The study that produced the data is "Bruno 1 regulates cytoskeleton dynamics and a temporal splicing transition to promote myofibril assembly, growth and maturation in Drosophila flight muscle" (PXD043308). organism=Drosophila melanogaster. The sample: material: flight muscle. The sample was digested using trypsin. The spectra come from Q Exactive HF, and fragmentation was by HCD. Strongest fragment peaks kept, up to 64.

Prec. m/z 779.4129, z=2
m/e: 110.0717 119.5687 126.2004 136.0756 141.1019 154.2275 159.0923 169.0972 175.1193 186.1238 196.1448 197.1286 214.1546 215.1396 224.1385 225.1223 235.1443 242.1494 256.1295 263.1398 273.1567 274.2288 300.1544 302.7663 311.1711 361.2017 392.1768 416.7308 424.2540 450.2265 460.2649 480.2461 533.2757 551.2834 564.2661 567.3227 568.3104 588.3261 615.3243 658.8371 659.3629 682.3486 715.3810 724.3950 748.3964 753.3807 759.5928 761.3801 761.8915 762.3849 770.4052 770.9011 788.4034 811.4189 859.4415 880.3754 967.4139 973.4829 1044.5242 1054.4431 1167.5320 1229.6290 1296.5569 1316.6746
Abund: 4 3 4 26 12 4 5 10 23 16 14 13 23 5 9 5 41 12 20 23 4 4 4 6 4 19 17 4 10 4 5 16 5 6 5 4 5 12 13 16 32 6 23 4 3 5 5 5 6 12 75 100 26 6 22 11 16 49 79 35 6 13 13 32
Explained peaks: {"y1 +R": 175.12, "y2 +W": 361.20, "y3 +V": 460.26, "y4 +Q": 588.33, "y5 +A": 659.36, "y6 +E": 788.40, "y7 +A": 859.44, "y8 +N": 973.48, "y9 +A": 1044.52, "y10 +K[Carbamidomethyl]": 1229.63, "y10++": 615.32, "y11 +S": 1316.67, "y11++": 658.84, "y12++ +L": 715.38, "b2 +QL": 242.15, "b7": 770.41, "b8++ +E": 450.23, "b2-H2O": 224.14, "b2-NH3": 225.12, "b3-H2O": 311.17, "b5-H2O": 567.32, "b5-NH3": 568.31, "b6-NH3": 682.35, "b7-NH3": 753.38, "a2": 214.15, "precursor-NH3++": 770.90, "int SK[Carbamidomethyl]": 273.16, "imm(W)": 159.09}
Rank 1: QLSK[Carbamidomethyl]ANAEAQVWR (moderate)